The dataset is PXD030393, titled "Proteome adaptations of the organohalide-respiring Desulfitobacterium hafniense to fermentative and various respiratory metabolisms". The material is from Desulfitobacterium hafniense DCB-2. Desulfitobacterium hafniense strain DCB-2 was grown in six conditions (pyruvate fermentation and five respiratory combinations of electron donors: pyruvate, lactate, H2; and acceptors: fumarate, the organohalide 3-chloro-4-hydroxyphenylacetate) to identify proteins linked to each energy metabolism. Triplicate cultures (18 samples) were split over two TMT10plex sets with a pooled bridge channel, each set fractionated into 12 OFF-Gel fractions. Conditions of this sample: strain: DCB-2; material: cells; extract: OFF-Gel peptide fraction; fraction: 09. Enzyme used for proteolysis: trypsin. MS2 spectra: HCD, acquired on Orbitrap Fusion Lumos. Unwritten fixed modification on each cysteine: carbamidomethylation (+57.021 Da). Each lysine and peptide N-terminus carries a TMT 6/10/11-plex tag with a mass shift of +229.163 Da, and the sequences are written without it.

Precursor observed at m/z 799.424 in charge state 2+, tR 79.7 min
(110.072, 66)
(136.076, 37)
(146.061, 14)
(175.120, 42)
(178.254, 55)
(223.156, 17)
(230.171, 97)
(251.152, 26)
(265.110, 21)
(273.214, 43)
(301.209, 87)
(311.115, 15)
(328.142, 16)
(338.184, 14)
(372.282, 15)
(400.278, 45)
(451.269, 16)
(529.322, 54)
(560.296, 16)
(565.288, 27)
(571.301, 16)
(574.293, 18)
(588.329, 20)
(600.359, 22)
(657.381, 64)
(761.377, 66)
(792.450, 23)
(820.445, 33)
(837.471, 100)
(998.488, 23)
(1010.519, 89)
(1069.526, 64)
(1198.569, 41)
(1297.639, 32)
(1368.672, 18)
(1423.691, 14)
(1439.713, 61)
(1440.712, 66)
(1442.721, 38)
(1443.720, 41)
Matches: {"AVEAGYW[Trp->Kynurenin]HLYR": "90%"}
Modifications: oxidation to kynurenine on W7
Molecular formula: C72[13C]4H109N18[15N]O19
Monoisotopic mass: 1596.8252 Da
Explained intensity: 71%
Bonds covered: 10 of 10
From protein: Pyruvate:ferredoxin oxidoreductase (Dhaf_0054, B8FY18)
Species: Desulfitobacterium hafniense
Measured neutral mass: 1596.833 Da
Residues the ladder does not order: none
Peak annotations: 175.12 -> y1; 338.18 -> y2; 451.27 -> y3; 588.33 -> y4; 998.49 -> y7; 1069.53 -> y8; 1198.57 -> y9; 1297.64 -> y10; 301.21 -> b1; 400.28 -> b2; 529.32 -> b3; 600.36 -> b4; 657.38 -> b5; 820.45 -> b6; 1010.52 -> b7; 574.29 -> b8 2+; 571.30 -> y4-NH3; 761.38 -> y5-NH3; 565.29 -> b8-H2O 2+; 273.21 -> a1; 372.28 -> a2; 792.45 -> a6; 223.16 -> int HL-CO; 251.15 -> int HL; 328.14 -> int W[Trp->Kynurenin]H; 110.07 -> immonium H; 136.08 -> immonium Y; 230.17 -> tag ion